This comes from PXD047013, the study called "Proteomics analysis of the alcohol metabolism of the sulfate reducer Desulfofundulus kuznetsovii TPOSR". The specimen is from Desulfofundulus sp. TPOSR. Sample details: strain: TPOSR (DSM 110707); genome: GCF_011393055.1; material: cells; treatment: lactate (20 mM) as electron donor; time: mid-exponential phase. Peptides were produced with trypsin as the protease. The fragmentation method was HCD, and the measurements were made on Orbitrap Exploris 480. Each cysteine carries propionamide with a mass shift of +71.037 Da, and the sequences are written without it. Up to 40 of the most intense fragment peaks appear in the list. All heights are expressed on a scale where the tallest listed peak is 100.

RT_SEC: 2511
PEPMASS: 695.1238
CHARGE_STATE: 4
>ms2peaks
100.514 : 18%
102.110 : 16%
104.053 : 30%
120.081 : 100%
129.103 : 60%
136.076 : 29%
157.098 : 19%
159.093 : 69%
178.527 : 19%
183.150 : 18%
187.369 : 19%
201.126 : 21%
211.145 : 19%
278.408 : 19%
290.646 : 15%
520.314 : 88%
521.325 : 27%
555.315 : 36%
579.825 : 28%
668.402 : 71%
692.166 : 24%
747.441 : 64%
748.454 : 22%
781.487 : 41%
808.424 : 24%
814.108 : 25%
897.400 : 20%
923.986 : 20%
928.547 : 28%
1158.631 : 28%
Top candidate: KSEPIIIFM(ox)ADKTEPGAWNLPLYK
Certainty: fairly confident
Modified residues: oxidation on M9; Chemical formula: C130H201N29O36S; Calculated monoisotopic mass: 2776.4510 Da; Precursor mass error: +5.4 ppm; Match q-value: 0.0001; Protein match: Fructose-1,6-bisphosphate aldolase/phosphatase (fbp, A0A1M6EZI1); Location: 120-143; Measured neutral mass: 2776.466 Da
Peak annotations:
104.05	imm(M)
120.08	imm(F)
129.10	y1-H2O
136.08	imm(Y)
159.09	imm(W)
183.15	int. PI-CO
211.15	int. PI
520.31	y4
555.32	b5
579.83	y10++
668.40	b6
747.44	y6
781.49	b7
928.55	b8
1158.63	y10